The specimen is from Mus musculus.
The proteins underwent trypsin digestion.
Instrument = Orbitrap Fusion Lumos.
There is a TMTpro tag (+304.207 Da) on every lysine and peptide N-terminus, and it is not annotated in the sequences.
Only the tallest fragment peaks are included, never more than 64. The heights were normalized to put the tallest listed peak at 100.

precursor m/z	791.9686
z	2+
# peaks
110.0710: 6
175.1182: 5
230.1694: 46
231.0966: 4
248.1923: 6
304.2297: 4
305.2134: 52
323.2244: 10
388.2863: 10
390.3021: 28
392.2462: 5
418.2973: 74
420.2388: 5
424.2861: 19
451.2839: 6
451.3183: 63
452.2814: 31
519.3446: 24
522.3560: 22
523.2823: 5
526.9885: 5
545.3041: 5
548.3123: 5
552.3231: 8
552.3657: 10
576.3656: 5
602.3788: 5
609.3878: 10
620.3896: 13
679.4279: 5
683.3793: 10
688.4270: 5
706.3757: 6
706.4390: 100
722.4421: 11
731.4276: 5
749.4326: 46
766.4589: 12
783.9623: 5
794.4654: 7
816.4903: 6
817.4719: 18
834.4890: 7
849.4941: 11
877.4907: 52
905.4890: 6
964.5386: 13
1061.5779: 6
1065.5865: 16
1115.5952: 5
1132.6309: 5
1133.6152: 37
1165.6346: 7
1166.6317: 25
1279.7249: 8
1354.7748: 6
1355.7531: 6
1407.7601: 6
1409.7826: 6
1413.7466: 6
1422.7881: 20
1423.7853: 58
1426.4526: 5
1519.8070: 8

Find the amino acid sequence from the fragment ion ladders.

From precursor m/z 791.9686 and charge 2+, the neutral mass comes to 1581.923 Da.

y ladder from the C-terminus, baseline water + proton = 19.018:
y1 451.3183: +432.3005 = K(+304.21)
y2 522.3560: +71.0377 = A
y3 609.3878: +87.0318 = S
y4 706.4390: +97.0512 = P
y? 1165.6346: +459.1956 = a gap that this step does not resolve
Between the last y ion and the whole peptide (MH+): 417.30 = L/I with the terminal +304.21

The b ladder begins at 1.007 (a proton) and is read from the N-terminus:
b1 418.2973: +417.2900 = L/I with the terminal +304.21
b2 519.3446: +101.0473 = T
b3 620.3896: +101.0450 = T
b4 749.4326: +129.0430 = E
b5 877.4907: +128.0581 = Q
b7 1061.5779: +184.0872 = a gap (could be P + S, in either order)
From the final b ion to the full peptide (MH+, water subtracted): 503.34 = a gap (could be A + K(+304.21), in either order)

This spectrum was matched to LTTEQPSAK, which has a computed mass of 1581.922 Da. These steps cannot tell L from I.

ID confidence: almost certain, 99%
Matched peaks:
internal-TE	231.0966
tag ion	305.2134
a1	390.3021
b1	418.2973
y1	451.3183
b2	519.3446
y2	522.3560
b3-H2O	602.3788
y3	609.3878
b3	620.3896
y4-H2O	688.4270
y4	706.4390
b4-H2O	731.4276
b4	749.4326
y5-H2O	816.4903
y5-NH3	817.4719
a5	849.4941
b5	877.4907
b7	1061.5779
b8-NH3	1115.5952
y8	1165.6346